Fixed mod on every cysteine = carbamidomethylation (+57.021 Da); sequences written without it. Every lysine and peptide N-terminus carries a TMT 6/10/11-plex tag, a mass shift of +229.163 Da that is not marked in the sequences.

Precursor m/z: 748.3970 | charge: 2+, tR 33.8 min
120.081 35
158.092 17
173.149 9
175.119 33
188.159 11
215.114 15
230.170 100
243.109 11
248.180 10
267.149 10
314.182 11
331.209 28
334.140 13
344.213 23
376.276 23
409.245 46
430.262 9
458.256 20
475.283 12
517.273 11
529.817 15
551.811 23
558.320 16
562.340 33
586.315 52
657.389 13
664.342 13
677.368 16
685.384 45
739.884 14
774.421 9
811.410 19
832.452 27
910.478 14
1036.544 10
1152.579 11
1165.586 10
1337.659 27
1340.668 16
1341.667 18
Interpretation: NNQVFFGEVGR
Confidence in the match: 0.99
Modifications: only the fixed ones
Theoretical neutral mass: 1494.7782 Da
Intensity explained: 67%
Backbone bonds with an ion: 9 of 10
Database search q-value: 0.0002
What each peak is:
m/z 120.081: immonium F
m/z 158.092: y1-NH3
m/z 175.119: y1
m/z 215.114: y2-NH3
m/z 230.170: cleaved tag
m/z 243.109: internal-NQ
m/z 314.182: y3-NH3
m/z 331.209: y3
m/z 334.140: internal-FGE
m/z 344.213: b1
m/z 430.262: a2
m/z 458.256: b2
m/z 517.273: y5
m/z 558.320: a3
m/z 586.315: b3
m/z 657.389: a4
m/z 664.342: y6
m/z 685.384: b4
m/z 739.884: precursor-NH3 2+
m/z 811.410: y7
m/z 832.452: b5
m/z 910.478: y8
m/z 1036.544: b7
m/z 1152.579: y10
m/z 1165.586: b8

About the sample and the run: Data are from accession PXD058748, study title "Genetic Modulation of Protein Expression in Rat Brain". The material is from Rattus norvegicus. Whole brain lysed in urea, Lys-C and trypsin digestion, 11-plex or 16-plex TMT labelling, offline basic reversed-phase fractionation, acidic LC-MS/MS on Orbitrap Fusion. Sample conditions: material: whole brain. Digest: trypsin. The measurements used Orbitrap Fusion as the mass spectrometer and HCD for fragmentation.